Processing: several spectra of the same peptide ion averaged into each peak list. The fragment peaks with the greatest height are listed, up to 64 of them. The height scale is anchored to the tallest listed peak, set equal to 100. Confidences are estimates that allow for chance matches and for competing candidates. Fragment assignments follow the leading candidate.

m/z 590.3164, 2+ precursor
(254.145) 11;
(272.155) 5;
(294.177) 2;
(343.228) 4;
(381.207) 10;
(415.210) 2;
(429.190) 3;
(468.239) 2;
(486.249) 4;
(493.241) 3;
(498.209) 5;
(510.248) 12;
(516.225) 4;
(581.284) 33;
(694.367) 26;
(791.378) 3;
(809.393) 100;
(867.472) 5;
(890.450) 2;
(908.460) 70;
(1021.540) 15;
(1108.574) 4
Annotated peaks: 294.177 y2 +FK, 381.207 y3 +S, 510.248 y4 +E, 581.284 y5 +A, 694.367 y6 +I, 809.393 y7 +D, 908.460 y8 +V, 1021.540 y9 +L, 1108.574 y10 +S, 272.155 b3 +ASL, 486.249 b5 +VD, 791.378 y7-H2O, 890.450 y8-H2O, 254.145 b3-H2O, 468.239 b5-H2O, 415.210 internal SLVD, 429.190 internal DIAE
Best hit: ASLVDIAESFK
Certainty: 99%
Could also be: none
Mods: none; Molecular formula: C53H86N12O18; Monoisotopic mass: 1178.6183 Da; Intensity explained: 93%; Bond coverage: 9 of 10; Stretches of unproven order: F10-K11

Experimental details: The sample was sourced from Zea mays. MS/MS fragmentation: CID.